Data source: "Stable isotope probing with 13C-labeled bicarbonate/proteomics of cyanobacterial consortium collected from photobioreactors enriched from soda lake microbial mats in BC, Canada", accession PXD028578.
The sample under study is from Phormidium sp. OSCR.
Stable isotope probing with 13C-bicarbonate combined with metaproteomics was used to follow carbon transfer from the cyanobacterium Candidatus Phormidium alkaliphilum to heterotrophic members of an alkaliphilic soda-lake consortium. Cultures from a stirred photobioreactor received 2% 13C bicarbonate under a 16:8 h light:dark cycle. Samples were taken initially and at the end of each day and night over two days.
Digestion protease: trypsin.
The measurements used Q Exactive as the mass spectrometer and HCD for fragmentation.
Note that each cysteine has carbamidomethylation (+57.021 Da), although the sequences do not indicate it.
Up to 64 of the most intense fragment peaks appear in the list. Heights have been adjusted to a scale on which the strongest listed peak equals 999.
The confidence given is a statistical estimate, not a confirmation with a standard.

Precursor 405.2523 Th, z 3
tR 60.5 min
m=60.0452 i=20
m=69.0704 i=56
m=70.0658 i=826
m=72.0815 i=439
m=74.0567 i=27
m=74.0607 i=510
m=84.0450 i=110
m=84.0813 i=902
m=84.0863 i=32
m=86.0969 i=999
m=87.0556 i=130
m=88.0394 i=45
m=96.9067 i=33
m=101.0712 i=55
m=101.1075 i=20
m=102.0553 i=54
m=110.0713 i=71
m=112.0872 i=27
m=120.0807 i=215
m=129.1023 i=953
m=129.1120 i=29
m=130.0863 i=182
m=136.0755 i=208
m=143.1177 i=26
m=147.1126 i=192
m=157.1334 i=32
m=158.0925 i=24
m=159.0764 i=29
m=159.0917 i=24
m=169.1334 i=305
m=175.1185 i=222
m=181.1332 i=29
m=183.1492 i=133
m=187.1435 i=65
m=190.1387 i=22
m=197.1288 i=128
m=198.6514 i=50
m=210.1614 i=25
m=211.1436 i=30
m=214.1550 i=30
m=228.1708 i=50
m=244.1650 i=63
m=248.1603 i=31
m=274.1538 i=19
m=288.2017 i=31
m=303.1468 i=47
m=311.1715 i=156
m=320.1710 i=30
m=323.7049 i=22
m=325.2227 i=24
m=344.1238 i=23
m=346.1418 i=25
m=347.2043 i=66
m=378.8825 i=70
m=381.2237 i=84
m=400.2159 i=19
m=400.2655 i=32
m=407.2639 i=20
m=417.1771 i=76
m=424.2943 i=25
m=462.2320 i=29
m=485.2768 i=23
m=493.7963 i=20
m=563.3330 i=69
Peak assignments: 70.0658 (imm. P), 72.0815 (imm. V), 74.0607 (y1 2+), 84.0813 (imm. K-NH3), 86.0969 (imm. L/I), 87.0556 (imm. N), 101.1075 (a1), 112.0872 (imm. R-NH3), 129.1023 (y1-H2O), 129.1120 (imm. R), 130.0863 (y1-NH3), 136.0755 (imm. Y), 147.1126 (y1), 169.1334 (internal-VP-CO), 197.1288 (internal-VP), 210.1614 (b2-H2O), 211.1436 (b2-NH3), 228.1708 (b2), 244.1650 (y2), 311.1715 (internal-PVN), 320.1710 (internal-YR), 325.2227 (b3), 400.2655 (y3), 407.2639 (b4-NH3), 424.2943 (b4), 485.2768 (y8-NH3 2+), 493.7963 (y8 2+), 563.3330 (y4)
Proposed peptide: KVPVNIYRPK 99%
Formula: C57H96N16O13
Error: +0.7 ppm
Intensity explained: 77%
Bond coverage: 7 of 9
Precursor neutral mass: 1212.735 Da
Residues whose order the peaks leave open: K1-V2, N5-I6